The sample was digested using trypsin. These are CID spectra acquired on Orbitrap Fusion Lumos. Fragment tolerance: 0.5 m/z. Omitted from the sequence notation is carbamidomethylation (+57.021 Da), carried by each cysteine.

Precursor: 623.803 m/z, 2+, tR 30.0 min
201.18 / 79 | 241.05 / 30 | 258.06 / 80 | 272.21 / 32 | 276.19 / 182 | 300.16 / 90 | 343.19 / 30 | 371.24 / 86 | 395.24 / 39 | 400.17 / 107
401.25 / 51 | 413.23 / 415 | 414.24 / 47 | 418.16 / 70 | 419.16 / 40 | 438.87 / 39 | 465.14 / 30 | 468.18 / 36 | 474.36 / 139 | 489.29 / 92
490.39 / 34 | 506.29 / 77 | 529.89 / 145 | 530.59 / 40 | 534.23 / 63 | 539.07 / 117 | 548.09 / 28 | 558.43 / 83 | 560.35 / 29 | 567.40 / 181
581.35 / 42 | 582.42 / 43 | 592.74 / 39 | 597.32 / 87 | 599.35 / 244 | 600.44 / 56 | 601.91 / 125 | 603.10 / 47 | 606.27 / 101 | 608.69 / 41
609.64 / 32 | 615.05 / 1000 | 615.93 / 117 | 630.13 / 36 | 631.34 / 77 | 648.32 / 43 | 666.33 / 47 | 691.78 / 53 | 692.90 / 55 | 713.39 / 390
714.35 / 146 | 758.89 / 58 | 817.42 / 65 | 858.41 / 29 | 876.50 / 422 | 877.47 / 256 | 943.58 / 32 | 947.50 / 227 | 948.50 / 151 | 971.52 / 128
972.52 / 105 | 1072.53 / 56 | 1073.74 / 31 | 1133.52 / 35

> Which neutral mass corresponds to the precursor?
The calculation (m/z − 1.00728) × 2 returns 1245.591 Da.

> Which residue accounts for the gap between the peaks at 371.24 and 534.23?
Delta = 162.99; match: tyrosine (Y) (residue mass 163.06).

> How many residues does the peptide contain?
10 residues long.

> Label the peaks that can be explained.
276.19 is y(2) +TR, 413.23 is y(3) +H, 599.35 is y(4) +W, 713.39 is y(5) +N, 876.50 is y(6) +Y, 438.87 is y(6)^2, 947.50 is y(7) +A, 474.36 is y(7)^2, 539.07 is y(8)^2 +E, 1133.52 is y(9) +G, 567.40 is y(9)^2, 300.16 is b(3) +LGE, 371.24 is b(4) +A, 534.23 is b(5) +Y, 648.32 is b(6) +N, 971.52 is b(8) +WH, 1072.53 is b(9) +T, 395.24 is y(3)-18, 581.35 is y(4)-18, 858.41 is y(6)-18, 529.89 is y(8)-18^2, 558.43 is y(9)-18^2, 631.34 is b(6)-17, 817.42 is b(7)-17, 272.21 is a(3), 343.19 is a(4), 506.29 is a(5), 615.05 is precursor-18^2, 414.24 is y(3) M+1, 600.44 is y(4) M+1, 714.35 is y(5) M+1, 877.47 is y(6) M+1, 948.50 is y(7) M+1

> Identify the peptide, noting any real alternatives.
LGEAYNWHTR, probability 99%

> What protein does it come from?
Acetyl-CoA hydrolase (L860_06380, A0A9X5R3K9), residues 485 to 494 (not unique: other genes encoding it, 1).